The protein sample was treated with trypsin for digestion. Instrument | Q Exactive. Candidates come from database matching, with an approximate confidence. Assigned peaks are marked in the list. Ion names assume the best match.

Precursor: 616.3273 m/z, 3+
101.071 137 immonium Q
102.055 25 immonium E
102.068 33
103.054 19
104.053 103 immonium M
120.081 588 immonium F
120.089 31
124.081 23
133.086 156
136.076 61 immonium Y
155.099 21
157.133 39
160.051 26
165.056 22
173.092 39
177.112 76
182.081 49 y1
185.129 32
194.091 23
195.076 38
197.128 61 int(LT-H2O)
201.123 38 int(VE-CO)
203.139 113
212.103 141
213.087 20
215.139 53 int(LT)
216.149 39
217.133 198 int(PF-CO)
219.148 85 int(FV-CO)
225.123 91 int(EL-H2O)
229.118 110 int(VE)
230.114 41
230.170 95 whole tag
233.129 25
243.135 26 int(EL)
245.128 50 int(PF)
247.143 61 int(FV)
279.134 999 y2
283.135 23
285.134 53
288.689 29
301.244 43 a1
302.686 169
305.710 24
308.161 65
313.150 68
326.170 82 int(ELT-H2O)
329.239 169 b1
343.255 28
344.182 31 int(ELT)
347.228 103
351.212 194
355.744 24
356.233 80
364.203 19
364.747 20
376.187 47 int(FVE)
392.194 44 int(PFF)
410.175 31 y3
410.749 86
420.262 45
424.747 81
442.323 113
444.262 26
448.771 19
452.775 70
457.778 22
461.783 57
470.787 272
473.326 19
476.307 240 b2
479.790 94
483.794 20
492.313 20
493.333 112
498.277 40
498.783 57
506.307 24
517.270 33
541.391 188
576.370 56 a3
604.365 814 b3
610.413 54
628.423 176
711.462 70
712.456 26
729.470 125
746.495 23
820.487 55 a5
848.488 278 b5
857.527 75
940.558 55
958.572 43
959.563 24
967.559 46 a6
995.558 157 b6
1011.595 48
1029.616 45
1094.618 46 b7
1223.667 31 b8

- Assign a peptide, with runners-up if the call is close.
  [TMT6plex]-VFQPFFVELTMPY
Chance of being right: 99%

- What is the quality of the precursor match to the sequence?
  Against the calculated m/z of 616.3265, the error is +1.2 ppm.

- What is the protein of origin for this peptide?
  Alpha-2-macroglobulin (A2M, Q7SIH1), residues 790 to 802.

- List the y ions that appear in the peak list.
  y1, y2 and y3.

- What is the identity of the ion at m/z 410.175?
  For m/z 410.175, the assignment is y3: the last 3 residues (MPY), charge 1+.